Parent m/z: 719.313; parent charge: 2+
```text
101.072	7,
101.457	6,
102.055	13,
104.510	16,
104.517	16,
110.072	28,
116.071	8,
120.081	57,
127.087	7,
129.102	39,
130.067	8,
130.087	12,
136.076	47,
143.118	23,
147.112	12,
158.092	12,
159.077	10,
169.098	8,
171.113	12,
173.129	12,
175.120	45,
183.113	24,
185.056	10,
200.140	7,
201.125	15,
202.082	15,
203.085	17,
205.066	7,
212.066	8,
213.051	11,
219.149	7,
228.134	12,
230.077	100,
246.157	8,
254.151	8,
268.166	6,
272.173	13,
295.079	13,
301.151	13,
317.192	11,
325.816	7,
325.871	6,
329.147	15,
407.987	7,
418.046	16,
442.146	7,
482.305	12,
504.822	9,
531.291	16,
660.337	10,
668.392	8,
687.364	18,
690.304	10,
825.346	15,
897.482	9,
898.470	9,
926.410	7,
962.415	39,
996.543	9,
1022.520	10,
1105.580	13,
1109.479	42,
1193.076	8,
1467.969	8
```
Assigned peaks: y1 at 175.120, y2 at 246.157, y3 at 317.192, y6 at 690.304, y9 at 962.415, y10 at 1109.479, b2 at 230.077, b3 at 329.147, y1-NH3 at 158.092, b2-H2O at 212.066, b2-NH3 at 213.051, a2 at 202.082, a3 at 301.151, imm. Q at 101.072, imm. E at 102.055, imm. F at 120.081
Likeliest peptide: DNVFGSQEEDAAR
Assignment confidence: secure
Share of listed intensity explained: 40% | Bonds covered: 7 of 12 | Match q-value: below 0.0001 | Source protein: Poly(A) polymerase I (pcnB, A0ABR4RAM3) | Taxon: Bordetella bronchiseptica | Order not shown by the fragments: D1-N2, G5-Q7, E8-D10

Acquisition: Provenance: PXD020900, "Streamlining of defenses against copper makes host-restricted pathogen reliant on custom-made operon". Source organism: Bordetella bronchiseptica. Experimental condition: material: cells; medium: Stainer-Scholte medium. The protein sample was treated with trypsin for digestion. The instrument in this experiment was Q Exactive.